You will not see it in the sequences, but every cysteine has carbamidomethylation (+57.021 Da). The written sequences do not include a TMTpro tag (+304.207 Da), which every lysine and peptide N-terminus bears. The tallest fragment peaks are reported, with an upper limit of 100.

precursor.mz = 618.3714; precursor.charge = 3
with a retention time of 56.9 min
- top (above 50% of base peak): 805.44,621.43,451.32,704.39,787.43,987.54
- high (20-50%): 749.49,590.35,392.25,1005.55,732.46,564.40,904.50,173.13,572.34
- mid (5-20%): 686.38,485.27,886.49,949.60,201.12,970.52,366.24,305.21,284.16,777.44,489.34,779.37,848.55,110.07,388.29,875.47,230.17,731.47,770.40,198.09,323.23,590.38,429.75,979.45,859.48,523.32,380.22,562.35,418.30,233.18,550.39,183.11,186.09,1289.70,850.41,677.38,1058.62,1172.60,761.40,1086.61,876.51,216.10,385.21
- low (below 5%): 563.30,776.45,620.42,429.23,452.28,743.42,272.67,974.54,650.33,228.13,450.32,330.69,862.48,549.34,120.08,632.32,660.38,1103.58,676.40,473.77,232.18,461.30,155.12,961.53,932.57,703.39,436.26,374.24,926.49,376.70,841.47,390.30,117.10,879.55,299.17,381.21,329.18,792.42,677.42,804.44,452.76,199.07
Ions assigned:
451.32: y1 +K
564.40: y2 +L
621.43: y3 +G
749.49: y4 +Q
848.55: y5 +V
949.60: y6 +T
392.25: b1 +S
590.35: b3 +PT
704.39: b4 +N
805.44: b5 +T
904.50: b6 +V
1005.55: b7 +T
1289.70: b10 +VQG
731.47: y4-H2O
732.46: y4-NH3
932.57: y6-NH3
572.34: b3-H2O
686.38: b4-H2O
787.43: b5-H2O
886.49: b6-H2O
987.54: b7-H2O
1086.61: b8-H2O
461.30: a2
562.35: a3
676.40: a4
777.44: a5
876.51: a6
173.13: TV-CO internal
183.11: TV-H2O internal
186.09: QG internal
198.09: TN-H2O internal
201.12: TV internal
216.10: TN internal
228.13: VQ internal
299.17: QGL internal
329.18: TVQ internal
305.21: cleaved tag
Candidate: SPTNTVTVQGLK
Chance of being right: 0.99
Precursor mass error: +0.5 ppm
Matched intensity: 72%
Bond coverage: 10 of 11
Measured neutral mass: 1852.092 Da
Probably mixed in: FAHTNVESLVK, 3+, precursor 618.36. Ions: b2 523.32, y2 550.39, b3 660.38, b5 875.47, y5 879.55, b6 974.54, b7 1103.58

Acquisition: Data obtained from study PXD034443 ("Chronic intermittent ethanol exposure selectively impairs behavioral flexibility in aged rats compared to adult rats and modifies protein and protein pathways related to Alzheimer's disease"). The specimen is from Rattus norvegicus. The sample: material: hippocampus; time: aged (70 weeks old at start); tmt mix: ethanol gavage and water gavage rats; fraction: 9. Proteolytic enzyme: trypsin. The spectra were recorded on Q Exactive HF.